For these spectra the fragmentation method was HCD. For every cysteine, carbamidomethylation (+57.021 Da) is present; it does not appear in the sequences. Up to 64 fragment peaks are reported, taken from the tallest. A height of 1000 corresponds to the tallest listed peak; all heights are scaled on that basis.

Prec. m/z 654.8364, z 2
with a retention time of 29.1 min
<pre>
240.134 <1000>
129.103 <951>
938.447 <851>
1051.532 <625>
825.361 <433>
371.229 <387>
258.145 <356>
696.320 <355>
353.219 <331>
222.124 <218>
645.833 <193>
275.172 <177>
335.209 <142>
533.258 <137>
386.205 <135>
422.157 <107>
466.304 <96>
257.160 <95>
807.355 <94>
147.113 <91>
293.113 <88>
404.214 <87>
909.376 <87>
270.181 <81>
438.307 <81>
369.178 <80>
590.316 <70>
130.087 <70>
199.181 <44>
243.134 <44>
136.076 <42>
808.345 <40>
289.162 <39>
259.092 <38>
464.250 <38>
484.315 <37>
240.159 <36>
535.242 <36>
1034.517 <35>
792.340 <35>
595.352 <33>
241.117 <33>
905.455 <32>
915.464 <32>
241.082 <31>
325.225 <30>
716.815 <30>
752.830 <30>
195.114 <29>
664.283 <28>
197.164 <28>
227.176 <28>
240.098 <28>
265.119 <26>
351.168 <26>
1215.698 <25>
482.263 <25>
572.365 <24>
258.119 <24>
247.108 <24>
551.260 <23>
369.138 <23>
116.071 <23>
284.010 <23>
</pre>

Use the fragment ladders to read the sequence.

Precursor (2+) at m/z 654.8364: neutral mass 1307.658 Da.

y fragments, read from the C-terminus, starting with one water and one proton (19.018):
y1 147.113: +128.095 = K
y2 275.172: +128.059 = Q
y3 404.214: +129.042 = E
y4 533.258: +129.044 = E
y5 696.320: +163.062 = Y
y6 825.361: +129.041 = E
y7 938.447: +113.086 = L/I
y8 1051.532: +113.085 = L/I
Whole peptide (MH+) minus the last y ion: 257.13 = perhaps A + W, or E + K, or R + T (order unknown)

b ions: N-terminus first, starting mass one proton (1.007):
b2 258.145: +257.138 = perhaps E + K, or R + T (order unknown)
b3 371.229: +113.084 = L/I
b4 484.315: +113.086 = L/I
b? 905.455: +421.140 = a stretch that the mass alone does not identify
Step from the final b ion to the whole peptide (MH+ - H2O): 385.20 = a stretch that the mass alone does not identify

These steps get as far as [257.138 Da]LLEYEEQK, leaving the gaps open. I and L are not distinguished.

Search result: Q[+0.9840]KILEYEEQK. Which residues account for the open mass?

257.138 Da is Q[+0.9840]K, whose residues add up to 257.138.
Peptide mass: 1307.661 Da (calculated).

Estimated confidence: firm
Assignments:
129.103 → y1-H2O
130.087 → y1-NH3
136.076 → imm. Y
147.113 → y1
199.181 → IL-CO internal
227.176 → IL internal
240.134 → b2-H2O
241.082 → EE-H2O internal
241.117 → b2-NH3
243.134 → LE internal
257.160 → y2-H2O
258.145 → b2
259.092 → EE internal
265.119 → EY-CO internal
275.172 → y2
293.113 → EY internal
353.219 → b3-H2O
371.229 → b3
386.205 → y3-H2O
404.214 → y3
422.157 → EYE internal
466.304 → b4-H2O
484.315 → b4
533.258 → y4
535.242 → LEYE internal
590.316 → y9^2+
645.833 → precursor-H2O^2+
696.320 → y5
807.355 → y6-H2O
825.361 → y6
905.455 → b7
938.447 → y7
1051.532 → y8